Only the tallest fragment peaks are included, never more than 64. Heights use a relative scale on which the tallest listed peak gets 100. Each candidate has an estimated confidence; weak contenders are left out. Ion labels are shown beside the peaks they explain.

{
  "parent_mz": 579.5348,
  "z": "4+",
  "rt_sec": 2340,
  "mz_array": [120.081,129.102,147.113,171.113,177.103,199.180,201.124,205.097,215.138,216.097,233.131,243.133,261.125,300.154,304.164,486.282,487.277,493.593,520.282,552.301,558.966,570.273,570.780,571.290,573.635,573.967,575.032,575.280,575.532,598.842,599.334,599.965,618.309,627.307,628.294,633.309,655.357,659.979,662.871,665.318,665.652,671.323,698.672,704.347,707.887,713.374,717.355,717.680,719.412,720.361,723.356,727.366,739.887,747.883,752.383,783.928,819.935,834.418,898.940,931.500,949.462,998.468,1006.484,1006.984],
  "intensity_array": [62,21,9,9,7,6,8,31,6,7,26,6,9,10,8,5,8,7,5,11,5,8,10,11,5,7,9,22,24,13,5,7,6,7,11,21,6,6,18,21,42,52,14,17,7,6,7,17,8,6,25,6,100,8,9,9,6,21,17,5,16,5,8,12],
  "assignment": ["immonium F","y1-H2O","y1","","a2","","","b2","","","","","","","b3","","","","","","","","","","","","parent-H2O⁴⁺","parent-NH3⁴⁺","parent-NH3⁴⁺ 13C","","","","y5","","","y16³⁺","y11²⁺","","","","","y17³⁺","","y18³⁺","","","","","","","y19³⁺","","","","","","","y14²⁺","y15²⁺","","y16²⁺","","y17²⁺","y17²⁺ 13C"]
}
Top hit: FGVNTENEDHLAKELEDLNK
Assignment confidence: 90%
Molecular formula: C99H155N27O37
Monoisotopic mass: 2314.1077 Da
Error: +1.0 ppm
Matched intensity: 44%
Cleavages seen: 9 of 19

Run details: Peptide fragmentation: HCD. These are synthetic peptides, not a digest.